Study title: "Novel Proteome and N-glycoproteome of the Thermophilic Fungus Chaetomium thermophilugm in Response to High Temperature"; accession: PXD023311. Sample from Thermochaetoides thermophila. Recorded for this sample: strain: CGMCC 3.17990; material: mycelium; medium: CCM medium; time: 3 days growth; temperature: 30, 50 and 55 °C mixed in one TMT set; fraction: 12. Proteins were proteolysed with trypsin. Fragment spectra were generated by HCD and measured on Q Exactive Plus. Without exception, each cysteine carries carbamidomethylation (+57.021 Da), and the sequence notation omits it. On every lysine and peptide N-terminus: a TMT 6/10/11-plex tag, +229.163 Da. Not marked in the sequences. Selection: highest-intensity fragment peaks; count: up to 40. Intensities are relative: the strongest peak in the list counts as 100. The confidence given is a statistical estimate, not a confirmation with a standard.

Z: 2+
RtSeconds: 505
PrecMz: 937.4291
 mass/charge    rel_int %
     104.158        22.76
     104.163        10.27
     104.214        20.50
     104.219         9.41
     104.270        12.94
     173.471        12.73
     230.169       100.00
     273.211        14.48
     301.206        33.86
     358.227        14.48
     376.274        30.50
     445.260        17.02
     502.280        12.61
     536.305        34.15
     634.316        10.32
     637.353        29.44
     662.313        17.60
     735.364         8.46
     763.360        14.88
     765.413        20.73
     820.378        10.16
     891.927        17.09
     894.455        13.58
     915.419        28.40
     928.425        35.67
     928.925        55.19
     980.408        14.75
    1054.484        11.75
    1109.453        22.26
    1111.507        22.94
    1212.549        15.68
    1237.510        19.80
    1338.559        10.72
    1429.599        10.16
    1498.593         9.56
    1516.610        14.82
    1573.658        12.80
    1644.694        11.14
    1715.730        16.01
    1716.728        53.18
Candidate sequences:
* AGSGCTGCEQTCK, confident, 99%
PTMs: only the fixed ones
Molecular formula: C67[13C]8H126N20[15N]2O27S3
Theoretical neutral mass: 1872.8534 Da
Mass error: -5.2 ppm
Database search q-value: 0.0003
Taxon: Chaetomium thermophilum
Matched peaks: 230.169 = whole tag, 273.211 = a1, 301.206 = b1, 358.227 = b2, 376.274 = y1, 445.260 = b3, 502.280 = b4, 536.305 = y2, 634.316 = a5, 637.353 = y3, 662.313 = b5, 735.364 = a6, 763.360 = b6, 765.413 = y4, 820.378 = b7, 894.455 = y5, 928.425 = parent-H2O++, 928.925 = parent-NH3++, 980.408 = b8, 1054.484 = y6, 1109.453 = b9, 1111.507 = y7, 1212.549 = y8, 1237.510 = b10, 1338.559 = b11, 1429.599 = y10, 1498.593 = b12, 1573.658 = y12